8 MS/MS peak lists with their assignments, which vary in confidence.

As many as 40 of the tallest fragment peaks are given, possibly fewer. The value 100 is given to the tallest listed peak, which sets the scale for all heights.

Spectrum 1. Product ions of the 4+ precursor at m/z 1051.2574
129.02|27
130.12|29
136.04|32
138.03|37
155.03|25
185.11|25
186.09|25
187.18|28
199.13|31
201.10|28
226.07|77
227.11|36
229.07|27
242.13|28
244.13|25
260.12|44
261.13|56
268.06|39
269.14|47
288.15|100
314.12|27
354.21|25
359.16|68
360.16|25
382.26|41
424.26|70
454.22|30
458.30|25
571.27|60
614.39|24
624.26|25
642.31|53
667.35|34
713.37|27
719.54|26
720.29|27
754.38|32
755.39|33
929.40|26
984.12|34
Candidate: no confident match

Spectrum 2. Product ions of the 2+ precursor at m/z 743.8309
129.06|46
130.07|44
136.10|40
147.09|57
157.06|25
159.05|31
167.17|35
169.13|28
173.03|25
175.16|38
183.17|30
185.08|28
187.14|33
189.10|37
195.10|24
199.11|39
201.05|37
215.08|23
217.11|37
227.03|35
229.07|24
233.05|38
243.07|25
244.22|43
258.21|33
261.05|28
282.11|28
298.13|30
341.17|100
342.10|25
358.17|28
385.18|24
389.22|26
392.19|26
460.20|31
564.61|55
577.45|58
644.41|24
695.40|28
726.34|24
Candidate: no confident match

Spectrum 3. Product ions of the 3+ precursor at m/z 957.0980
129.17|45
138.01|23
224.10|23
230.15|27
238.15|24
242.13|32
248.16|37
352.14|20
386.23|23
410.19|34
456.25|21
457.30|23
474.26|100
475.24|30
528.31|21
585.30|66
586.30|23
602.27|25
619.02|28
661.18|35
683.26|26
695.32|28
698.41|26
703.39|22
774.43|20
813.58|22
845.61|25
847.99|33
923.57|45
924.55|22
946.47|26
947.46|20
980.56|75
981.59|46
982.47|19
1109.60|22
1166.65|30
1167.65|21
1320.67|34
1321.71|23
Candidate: no reliable match

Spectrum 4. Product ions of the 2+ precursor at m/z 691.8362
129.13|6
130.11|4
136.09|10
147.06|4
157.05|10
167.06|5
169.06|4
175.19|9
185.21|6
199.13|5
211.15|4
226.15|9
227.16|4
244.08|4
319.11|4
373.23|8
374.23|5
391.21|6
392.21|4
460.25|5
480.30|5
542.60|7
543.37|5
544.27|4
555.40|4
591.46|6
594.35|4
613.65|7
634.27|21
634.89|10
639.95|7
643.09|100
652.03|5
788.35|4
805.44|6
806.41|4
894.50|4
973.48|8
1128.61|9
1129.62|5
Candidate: no confident match

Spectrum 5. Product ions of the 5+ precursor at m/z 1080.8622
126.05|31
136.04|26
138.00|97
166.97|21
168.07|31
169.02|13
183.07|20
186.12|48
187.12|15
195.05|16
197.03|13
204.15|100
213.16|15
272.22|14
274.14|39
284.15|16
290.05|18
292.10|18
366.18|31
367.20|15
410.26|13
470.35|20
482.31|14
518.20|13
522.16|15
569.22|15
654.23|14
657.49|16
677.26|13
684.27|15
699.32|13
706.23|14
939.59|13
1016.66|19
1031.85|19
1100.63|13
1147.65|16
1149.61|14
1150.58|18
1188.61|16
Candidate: no peptide assigned

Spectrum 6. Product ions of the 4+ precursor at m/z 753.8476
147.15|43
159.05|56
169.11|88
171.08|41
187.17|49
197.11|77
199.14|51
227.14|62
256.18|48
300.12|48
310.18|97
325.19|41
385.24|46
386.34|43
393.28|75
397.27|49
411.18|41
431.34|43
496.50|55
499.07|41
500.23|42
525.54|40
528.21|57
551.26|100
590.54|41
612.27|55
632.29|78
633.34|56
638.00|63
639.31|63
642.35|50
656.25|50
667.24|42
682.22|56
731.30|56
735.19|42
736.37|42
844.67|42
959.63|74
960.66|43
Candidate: unknown

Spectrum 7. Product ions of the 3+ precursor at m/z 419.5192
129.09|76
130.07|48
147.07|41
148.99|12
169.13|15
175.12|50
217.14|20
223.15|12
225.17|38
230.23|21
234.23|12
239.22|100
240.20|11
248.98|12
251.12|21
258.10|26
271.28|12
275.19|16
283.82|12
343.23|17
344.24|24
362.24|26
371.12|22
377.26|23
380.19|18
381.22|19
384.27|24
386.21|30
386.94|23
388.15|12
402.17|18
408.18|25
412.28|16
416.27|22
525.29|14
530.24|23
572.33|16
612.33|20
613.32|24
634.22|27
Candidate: HSGGS[Phospho]PEHLQK
Assignment confidence: probable
Runners-up: HS[Phospho]GGSPEHLQK, unlikely
Positional isomers that this scan does not fully resolve.
What each peak is under the best match:
129.09|76 "y(1)-H2O"
130.07|48 "?"
147.07|41 "y(1)"
148.99|12 "?"
169.13|15 "?"
175.12|50 "?"
217.14|20 "?"
223.15|12 "?"
225.17|38 "b(2)"
230.23|21 "?"
234.23|12 "?"
239.22|100 "?"
240.20|11 "?"
248.98|12 "?"
251.12|21 "?"
258.10|26 "y(2)-NH3 or b(8)-H3PO4+++"
271.28|12 "?"
275.19|16 "y(2)"
283.82|12 "?"
343.23|17 "?"
344.24|24 "?"
362.24|26 "?"
371.12|22 "?"
377.26|23 "?"
380.19|18 "?"
381.22|19 "?"
384.27|24 "?"
386.21|30 "b(8)-H3PO4++"
386.94|23 "?"
388.15|12 "?"
402.17|18 "?"
408.18|25 "b(5)-H3PO4"
412.28|16 "?"
416.27|22 "?"
525.29|14 "y(4)"
530.24|23 "?"
572.33|16 "?"
612.33|20 "?"
613.32|24 "?"
634.22|27 "b(7)-H3PO4"

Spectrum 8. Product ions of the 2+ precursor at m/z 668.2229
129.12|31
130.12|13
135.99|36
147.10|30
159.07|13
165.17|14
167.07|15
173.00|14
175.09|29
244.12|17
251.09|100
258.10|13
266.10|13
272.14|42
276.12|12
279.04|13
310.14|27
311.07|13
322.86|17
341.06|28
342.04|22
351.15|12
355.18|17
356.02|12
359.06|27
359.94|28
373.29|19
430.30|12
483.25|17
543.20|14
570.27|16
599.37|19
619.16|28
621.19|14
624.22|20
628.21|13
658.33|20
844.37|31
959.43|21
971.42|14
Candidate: DYDGEDSDS[Phospho]PR
Assignment confidence: likely
Runners-up: DYDGEDS[Phospho]DSPR, unlikely
Positional isomers that this scan does not fully resolve.
What each peak is under the best match:
129.12|31 "?"
130.12|13 "?"
135.99|36 "immonium Y"
147.10|30 "?"
159.07|13 "?"
165.17|14 "?"
167.07|15 "?"
173.00|14 "?"
175.09|29 "y(1)"
244.12|17 "?"
251.09|100 "a(2)"
258.10|13 "?"
266.10|13 "?"
272.14|42 "y(2)"
276.12|12 "?"
279.04|13 "b(2)"
310.14|27 "?"
311.07|13 "?"
322.86|17 "?"
341.06|28 "y(3)-H3PO4"
342.04|22 "?"
351.15|12 "?"
355.18|17 "?"
356.02|12 "?"
359.06|27 "?"
359.94|28 "?"
373.29|19 "?"
430.30|12 "?"
483.25|17 "?"
543.20|14 "y(5)-H3PO4"
570.27|16 "?"
599.37|19 "?"
619.16|28 "parent-H3PO4++"
621.19|14 "?"
624.22|20 "y(5)-NH3"
628.21|13 "?"
658.33|20 "y(6)-H3PO4"
844.37|31 "y(8)-H3PO4"
959.43|21 "y(9)-H3PO4"
971.42|14 "?"

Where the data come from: Species of origin: Mus musculus. Spectrometer: Orbitrap Fusion Lumos. Expect fragment mass errors of up to 0.5 m/z.